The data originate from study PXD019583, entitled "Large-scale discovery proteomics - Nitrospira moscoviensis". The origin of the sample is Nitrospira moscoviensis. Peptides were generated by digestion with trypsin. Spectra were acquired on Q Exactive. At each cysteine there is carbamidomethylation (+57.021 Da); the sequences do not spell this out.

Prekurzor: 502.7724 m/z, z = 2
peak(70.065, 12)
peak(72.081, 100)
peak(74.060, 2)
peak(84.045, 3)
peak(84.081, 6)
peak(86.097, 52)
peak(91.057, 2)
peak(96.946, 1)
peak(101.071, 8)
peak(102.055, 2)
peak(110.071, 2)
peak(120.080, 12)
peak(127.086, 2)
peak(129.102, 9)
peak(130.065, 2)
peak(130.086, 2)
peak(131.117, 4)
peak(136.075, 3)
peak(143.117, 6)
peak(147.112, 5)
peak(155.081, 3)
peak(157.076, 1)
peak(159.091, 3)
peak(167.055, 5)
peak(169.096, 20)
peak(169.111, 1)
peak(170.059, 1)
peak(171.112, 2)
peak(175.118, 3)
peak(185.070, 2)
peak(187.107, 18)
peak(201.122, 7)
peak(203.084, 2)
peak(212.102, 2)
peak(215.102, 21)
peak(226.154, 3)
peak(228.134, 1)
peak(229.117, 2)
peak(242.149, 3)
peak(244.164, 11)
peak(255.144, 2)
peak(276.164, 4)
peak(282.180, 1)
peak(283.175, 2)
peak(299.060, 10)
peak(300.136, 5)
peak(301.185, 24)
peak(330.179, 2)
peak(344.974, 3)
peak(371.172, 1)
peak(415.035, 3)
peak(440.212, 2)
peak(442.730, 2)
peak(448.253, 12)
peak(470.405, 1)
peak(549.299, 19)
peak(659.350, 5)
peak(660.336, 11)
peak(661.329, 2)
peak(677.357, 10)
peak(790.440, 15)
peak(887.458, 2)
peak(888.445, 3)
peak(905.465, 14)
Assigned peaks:
y1 147.112
y2 244.164
y3 301.185
y4 448.253
y5 549.299
y6 677.357
y7 790.440
y8 905.465
b2 215.102
y1-H2O 129.102
y1-NH3 130.086
y2-H2O 226.154
y3-H2O 283.175
y6-H2O 659.350
y6-NH3 660.336
y6-H2O(2+) 330.179
y8-H2O 887.458
y8-NH3 888.445
a2 187.107
int GP-CO 127.086
int GP 155.081
int DL-CO 201.122
int DL 229.117
int LQ 242.149
imm(P) 70.065
imm(V) 72.081
imm(T) 74.060
imm(Q-NH3) 84.045
imm(K-NH3) 84.081
imm(L/I) 86.097
imm(Q) 101.071
imm(F) 120.080
Candidate peptides:
#1 VDLQTFGPK (confidence 99%)
Calculated mass: 1003.5338 Da
Backbone bonds with an ion: 8 of 8
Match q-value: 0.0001
From protein: Peptidyl-prolyl cis-trans isomerase (fkpA, A0A0K2GB55)
Organism: Nitrospira moscoviensis